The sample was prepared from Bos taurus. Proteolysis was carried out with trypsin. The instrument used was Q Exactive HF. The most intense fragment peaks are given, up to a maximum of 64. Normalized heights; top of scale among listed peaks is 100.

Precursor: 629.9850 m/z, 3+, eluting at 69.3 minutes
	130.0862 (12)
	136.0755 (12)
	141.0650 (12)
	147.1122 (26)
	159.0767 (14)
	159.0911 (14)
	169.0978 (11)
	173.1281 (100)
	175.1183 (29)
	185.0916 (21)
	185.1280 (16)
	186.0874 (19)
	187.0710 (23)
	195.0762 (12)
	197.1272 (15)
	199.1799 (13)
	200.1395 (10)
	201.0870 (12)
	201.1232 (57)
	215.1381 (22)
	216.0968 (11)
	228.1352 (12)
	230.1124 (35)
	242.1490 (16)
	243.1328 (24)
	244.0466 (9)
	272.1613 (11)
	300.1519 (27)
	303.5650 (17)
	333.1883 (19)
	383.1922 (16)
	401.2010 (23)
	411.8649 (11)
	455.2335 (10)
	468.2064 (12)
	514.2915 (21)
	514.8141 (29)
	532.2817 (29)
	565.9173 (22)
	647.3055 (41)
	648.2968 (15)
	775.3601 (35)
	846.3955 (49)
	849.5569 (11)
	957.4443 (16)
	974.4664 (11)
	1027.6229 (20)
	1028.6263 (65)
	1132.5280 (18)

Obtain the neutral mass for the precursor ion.
Evaluating 3 × (m/z − 1.00728) gives 1886.933 Da.

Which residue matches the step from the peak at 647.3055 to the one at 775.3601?
The match is glutamine (Q): gap 128.0546, residue mass 128.0586.

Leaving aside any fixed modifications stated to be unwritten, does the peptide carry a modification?
Negative.

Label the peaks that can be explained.
175.1183 y1 +R | 333.1883 y3 +AS | 532.2817 y5 +AQ | 647.3055 y6 +D | 775.3601 y7 +Q | 846.3955 y8 +A | 974.4664 y9 +Q | 1132.5280 y11 +AS | 201.1232 b2 +SI | 401.2010 b4 +EA | 514.2915 b5 +L | 957.4443 y9-17 | 383.1922 b4-18 | 173.1281 a2 | 141.0650 int AS-18 | 159.0767 int AS | 185.1280 int AL | 187.0710 int DA | 201.0870 int EA | 215.1381 int IE-28 | 216.0968 int SQ | 243.1328 int IE

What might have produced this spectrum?
SIEALLEASQAQDAQASR
Confidence in the match: 0.99
Alternatives: -

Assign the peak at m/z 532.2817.
At m/z 532.2817 the ion is y5, which denotes the last 5 residues (AQASR), charge 1+.

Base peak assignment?
The ion a2 accounts for m/z 173.1281: the first 2 residues (SI), charge 1+, minus CO.